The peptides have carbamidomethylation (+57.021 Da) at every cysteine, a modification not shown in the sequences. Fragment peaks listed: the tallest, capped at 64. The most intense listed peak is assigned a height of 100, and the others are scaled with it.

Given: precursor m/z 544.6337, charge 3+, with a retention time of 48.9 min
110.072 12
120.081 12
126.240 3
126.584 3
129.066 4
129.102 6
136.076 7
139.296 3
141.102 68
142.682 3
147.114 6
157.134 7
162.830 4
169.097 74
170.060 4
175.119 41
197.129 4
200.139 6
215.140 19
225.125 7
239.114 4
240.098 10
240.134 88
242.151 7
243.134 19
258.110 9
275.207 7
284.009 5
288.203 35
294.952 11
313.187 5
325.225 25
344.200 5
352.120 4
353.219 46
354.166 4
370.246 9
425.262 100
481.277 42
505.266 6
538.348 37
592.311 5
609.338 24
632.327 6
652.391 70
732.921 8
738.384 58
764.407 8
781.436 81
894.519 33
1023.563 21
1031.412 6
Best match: PAALQQQ[+0.9840]LENIHLR
Confidence: 99%
Also possible: none found
Mods: deamidation on Q7 | Molecular formula: C71H118N22O22 | Share of listed intensity explained: 85% | Protein match: COMM domain-containing protein 10 (COMMD10, Q9Y6G5) | Taxon: Homo sapiens | Measured neutral mass: 1630.879 Da | Order not fixed by the main ion series: P1-A2
Annotation: y3 = 425.262 | b3 = 240.134 | y6 = 781.436 | b2 = 169.097 | y5 = 652.391 | a2 = 141.102 | b7 = 738.384 | b4 = 353.219 | b5 = 481.277 | y1 = 175.119 | y4 = 538.348 | y2 = 288.203 | y7 = 894.519 | a4 = 325.225 | b6 = 609.338 | y8 = 1023.563 | internal-Q[+0.9840]L-CO = 215.140 | internal-Q[+0.9840]L = 243.134 | H immonium = 110.072 | internal-QQ[+0.9840] = 258.110 | y6-NH3 = 764.407 | internal-LQ = 242.151 | b6-NH3 = 592.311 | internal-ALQ = 313.187

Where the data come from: Sampled organism(s): Homo sapiens. The proteins underwent trypsin digestion. The fragments were produced by HCD.